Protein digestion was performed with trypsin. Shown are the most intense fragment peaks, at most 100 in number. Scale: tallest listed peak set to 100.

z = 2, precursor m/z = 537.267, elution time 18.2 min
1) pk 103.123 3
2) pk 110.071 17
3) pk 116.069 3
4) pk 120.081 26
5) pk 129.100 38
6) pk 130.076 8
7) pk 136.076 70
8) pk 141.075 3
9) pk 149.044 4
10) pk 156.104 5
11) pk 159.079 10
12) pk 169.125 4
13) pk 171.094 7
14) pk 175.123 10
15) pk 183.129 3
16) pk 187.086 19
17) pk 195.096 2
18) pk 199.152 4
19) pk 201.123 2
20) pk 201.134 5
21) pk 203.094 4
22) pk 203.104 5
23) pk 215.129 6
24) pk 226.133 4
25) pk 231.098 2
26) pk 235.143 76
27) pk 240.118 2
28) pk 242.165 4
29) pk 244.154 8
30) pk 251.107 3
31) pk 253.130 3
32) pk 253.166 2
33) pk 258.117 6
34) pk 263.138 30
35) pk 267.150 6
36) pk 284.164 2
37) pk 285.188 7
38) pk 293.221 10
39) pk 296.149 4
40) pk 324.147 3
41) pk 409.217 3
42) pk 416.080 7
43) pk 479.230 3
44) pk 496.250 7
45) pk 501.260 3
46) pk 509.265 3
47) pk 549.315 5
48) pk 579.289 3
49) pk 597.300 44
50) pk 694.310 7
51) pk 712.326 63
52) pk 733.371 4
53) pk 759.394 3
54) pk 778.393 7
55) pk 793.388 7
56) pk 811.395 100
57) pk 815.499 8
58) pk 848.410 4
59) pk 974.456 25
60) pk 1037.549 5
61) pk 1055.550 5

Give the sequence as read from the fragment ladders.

The precursor sits at m/z 537.267 with charge 2+, so the neutral mass is 1072.519 Da.

In the y series, reading runs from the C-terminus and begins at water plus a proton (19.018):
y? 409.217: +390.199 = an open gap
y? 496.250: +87.033 = S
y? 597.300: +101.050 = T
y? 712.326: +115.026 = D
y? 811.395: +99.069 = V
y? 974.456: +163.061 = Y
From the final y ion to the full peptide (MH+): 99.07 = V

That gives VYVDTS<gap 390.199>; these steps do not settle the rest.

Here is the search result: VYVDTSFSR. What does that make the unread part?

- FSR: calculated 390.202, observed 390.199
Whole peptide: calculated 1072.519 Da, measured 1072.519.

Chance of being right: 0.99
Identified fragments: 120.081 imm(F), 136.076 imm(Y), 235.143 a2, 240.118 y4-NH3++, 263.138 b2, 409.217 y3, 479.230 y4-NH3, 496.250 y4, 579.289 y5-H2O, 597.300 y5, 694.310 y6-H2O, 712.326 y6, 793.388 y7-H2O, 811.395 y7, 974.456 y8